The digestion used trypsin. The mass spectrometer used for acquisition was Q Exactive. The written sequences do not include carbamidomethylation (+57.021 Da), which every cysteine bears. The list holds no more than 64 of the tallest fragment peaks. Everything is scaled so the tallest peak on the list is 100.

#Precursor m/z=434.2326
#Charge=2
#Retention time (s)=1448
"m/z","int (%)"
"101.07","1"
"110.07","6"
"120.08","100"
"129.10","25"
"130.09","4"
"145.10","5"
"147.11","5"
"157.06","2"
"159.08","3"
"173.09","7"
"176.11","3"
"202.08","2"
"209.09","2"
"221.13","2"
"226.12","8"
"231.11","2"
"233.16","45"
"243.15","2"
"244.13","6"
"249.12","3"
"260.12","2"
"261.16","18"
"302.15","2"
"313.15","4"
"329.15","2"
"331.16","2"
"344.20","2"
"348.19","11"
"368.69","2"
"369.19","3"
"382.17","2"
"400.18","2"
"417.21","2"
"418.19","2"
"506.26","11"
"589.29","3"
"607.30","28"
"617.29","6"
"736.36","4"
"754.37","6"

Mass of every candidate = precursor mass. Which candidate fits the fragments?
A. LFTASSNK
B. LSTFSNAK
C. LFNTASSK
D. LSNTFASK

A, sequence LFTASSNK.

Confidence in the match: 99%
What each peak is:
* 120.08 = imm. F
* 129.10 = y1-18
* 130.09 = y1-17
* 145.10 = int(TA-28)
* 147.11 = y1
* 159.08 = int(AS)
* 173.09 = int(TA)
* 202.08 = int(SN)
* 221.13 = int(FT-28)
* 231.11 = int(FT-18)
* 233.16 = a2
* 243.15 = y2-18
* 244.13 = y2-17
* 249.12 = int(FT)
* 260.12 = int(TAS)
* 261.16 = b2
* 331.16 = y3-17
* 344.20 = b3-18
* 348.19 = y3
* 368.69 = y7-18^2
* 417.21 = y4-18
* 418.19 = y4-17
* 506.26 = y5
* 589.29 = b6-18
* 607.30 = b6
* 736.36 = y7-18
* 754.37 = y7